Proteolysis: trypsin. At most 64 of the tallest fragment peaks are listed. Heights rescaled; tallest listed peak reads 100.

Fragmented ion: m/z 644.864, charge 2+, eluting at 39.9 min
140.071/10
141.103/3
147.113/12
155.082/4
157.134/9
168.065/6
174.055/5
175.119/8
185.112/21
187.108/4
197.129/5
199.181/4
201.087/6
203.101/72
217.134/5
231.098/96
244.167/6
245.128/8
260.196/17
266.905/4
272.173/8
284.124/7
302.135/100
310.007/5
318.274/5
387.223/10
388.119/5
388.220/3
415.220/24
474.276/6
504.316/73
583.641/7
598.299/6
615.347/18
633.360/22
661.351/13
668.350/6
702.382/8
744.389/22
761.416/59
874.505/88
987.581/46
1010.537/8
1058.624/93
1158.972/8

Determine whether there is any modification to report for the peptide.
None to report.

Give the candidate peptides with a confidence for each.
TEALLQEPFLK [99%]

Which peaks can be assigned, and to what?
y1+ +K 147.113, y2+ +L 260.196, y4+ +PF 504.316, y5+ +E 633.360, y6+ +Q 761.416, y7+ +L 874.505, y8+ +L 987.581, y9+ +A 1058.624, b2+ +TE 231.098, b3+ +A 302.135, b4+ +L 415.220, y5-H2O+ 615.347, y6-NH3+ 744.389, b3-H2O+ 284.124, a2+ 203.101, a4+ 387.223, EA internal 201.087, PF-CO internal 217.134, PF internal 245.128

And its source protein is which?
Ferredoxin--nitrite reductase, chloroplastic (NIR1, Q39161), residues 437 to 447 (not unique: other genes encoding it, 5).

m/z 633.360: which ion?
At m/z 633.360 the ion is y5+, which denotes the last 5 residues (EPFLK), charge 1+.

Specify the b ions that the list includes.
b2, b3 and b4.

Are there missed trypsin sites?
There are none.